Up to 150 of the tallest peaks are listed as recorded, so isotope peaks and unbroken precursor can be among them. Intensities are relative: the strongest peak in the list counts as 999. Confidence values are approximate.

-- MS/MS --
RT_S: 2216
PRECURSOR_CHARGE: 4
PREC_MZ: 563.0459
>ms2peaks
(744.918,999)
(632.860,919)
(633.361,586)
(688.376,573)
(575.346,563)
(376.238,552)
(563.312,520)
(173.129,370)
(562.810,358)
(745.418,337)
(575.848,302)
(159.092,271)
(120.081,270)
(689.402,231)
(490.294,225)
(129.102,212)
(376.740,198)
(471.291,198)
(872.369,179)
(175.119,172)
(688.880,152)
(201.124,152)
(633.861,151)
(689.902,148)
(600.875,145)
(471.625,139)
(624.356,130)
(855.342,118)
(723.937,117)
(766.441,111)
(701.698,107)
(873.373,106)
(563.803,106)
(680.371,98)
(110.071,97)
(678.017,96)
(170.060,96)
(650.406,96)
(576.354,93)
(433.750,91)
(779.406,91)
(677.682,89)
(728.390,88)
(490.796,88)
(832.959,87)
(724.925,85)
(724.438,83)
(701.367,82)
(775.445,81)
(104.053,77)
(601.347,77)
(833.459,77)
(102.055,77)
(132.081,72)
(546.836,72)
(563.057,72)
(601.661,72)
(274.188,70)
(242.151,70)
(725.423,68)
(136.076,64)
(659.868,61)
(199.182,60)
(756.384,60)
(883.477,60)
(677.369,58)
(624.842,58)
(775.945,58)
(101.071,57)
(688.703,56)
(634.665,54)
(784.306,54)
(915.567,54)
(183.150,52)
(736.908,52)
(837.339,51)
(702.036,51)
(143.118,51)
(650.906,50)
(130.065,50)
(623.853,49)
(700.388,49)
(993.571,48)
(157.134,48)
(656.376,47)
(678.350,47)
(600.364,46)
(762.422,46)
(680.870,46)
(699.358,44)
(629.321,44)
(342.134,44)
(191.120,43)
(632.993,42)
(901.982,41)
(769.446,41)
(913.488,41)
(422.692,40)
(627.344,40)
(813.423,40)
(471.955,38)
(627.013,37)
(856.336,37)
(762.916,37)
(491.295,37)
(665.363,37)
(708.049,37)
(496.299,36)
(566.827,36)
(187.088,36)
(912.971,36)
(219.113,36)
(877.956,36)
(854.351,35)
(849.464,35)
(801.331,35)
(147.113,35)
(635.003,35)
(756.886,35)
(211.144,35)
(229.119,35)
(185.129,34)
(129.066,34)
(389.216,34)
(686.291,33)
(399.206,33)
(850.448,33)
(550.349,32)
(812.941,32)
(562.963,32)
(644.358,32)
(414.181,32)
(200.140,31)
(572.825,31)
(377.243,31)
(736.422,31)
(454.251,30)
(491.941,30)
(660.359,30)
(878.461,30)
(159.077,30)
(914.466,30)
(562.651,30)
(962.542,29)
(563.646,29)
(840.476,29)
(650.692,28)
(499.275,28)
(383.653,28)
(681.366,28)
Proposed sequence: WNFHDTAIDGILDVRHAIR [99%]
Molecular formula: C101H153N31O28 | Calculated mass: 2248.1501 Da | Precursor mass error: +1.9 ppm | Cleavages seen: 12 of 18 | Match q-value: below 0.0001 | Protein match: site-specific DNA-methyltransferase (cytosine-N(4)-specific) (Amuc_0325, B2UMV9)
Ion assignments: y11^2 = 632.860, y11^2+i = 633.361, y10^2 = 575.346, y6^2 = 376.238, y10^2+i = 575.848, imm(W) = 159.092, imm(F) = 120.081, y12^2 = 689.402, y8^2 = 490.294, y6^2+i = 376.740, b7 = 872.369, y1 = 175.119, internal ID-28 = 201.124, y11^2+2i = 633.861, y12^2+i = 689.902, b7-17 = 855.342, y14-18^2 = 766.441, b7+i = 873.373, imm(H) = 110.071, y10^2+2i = 576.354, y7^2 = 433.750, y8^2+i = 490.796, y15^2 = 832.959, y13^2 = 724.925, y14^2 = 775.445, y15^2+i = 833.459, y9^2 = 546.836, y13^2+i = 725.423, y14^2+i = 775.945, b6-17 = 784.306, y11-18^2 = 623.853, internal AI-28 = 157.134, b5-17^2 = 342.134, y8^2+2i = 491.295, y4 = 496.299, y10-17^2 = 566.827, b7-18 = 854.351, y7-17 = 849.464, b6 = 801.331, internal ID = 229.119, internal AI = 185.129, y6^2+2i = 377.243

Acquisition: The material is from Akkermansia muciniphila ATCC BAA-835. Recorded for this sample: strain: MucT (ATCC BAA-835); material: cells; medium: basal medium; treatment: vehicle control; time: 12 h. The digest was prepared with trypsin. Fragmentation: HCD; instrument: Orbitrap Exploris 480.